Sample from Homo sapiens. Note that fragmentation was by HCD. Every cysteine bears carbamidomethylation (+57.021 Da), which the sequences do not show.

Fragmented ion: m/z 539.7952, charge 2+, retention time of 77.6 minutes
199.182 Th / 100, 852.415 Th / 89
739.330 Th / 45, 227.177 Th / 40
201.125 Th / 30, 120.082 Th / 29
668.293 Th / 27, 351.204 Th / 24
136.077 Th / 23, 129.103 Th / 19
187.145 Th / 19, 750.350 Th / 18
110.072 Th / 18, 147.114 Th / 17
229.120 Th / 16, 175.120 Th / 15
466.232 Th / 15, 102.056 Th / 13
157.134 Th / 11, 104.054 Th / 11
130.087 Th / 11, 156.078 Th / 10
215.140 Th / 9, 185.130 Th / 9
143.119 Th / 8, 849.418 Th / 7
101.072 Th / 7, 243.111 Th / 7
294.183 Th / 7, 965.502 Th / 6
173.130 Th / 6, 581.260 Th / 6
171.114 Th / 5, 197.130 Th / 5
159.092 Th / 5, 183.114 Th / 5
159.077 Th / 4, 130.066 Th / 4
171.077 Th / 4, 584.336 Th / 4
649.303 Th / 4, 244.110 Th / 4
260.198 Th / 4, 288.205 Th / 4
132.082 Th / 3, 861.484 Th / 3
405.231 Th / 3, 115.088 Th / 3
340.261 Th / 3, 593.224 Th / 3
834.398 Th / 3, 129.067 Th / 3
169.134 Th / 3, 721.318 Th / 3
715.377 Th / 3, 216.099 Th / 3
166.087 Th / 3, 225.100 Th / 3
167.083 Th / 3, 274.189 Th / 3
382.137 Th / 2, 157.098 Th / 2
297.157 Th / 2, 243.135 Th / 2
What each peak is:
y1 +K: 147.11
y2 +F: 294.18
y3 +G: 351.20
y4 +D: 466.23
y5 +D: 581.26
y6 +S: 668.29
y7 +A: 739.33
y8 +I: 852.42
y9 +I: 965.50
b2 +LI: 227.18
b3 +I: 340.26
y1-H2O: 129.10
y1-NH3: 130.09
y7-H2O: 721.32
y8-H2O: 834.40
a2: 199.18
internal IA-CO: 157.13
internal AS: 159.08
internal IA: 185.13
imm F: 120.08
Best candidate: LIIASDDGFK
Match confidence: firm, 99%
Modified residues: none | Calculated monoisotopic mass: 1077.5706 Da | Mass error: +4.8 ppm | Bond coverage: 9 of 9 | Protein: Galectin-7 (LGALS7, P47929) | Protein positions: 90-99 | Species: Homo sapiens | Measured neutral mass: 1077.576 Da | Order not fixed by the main ion series: none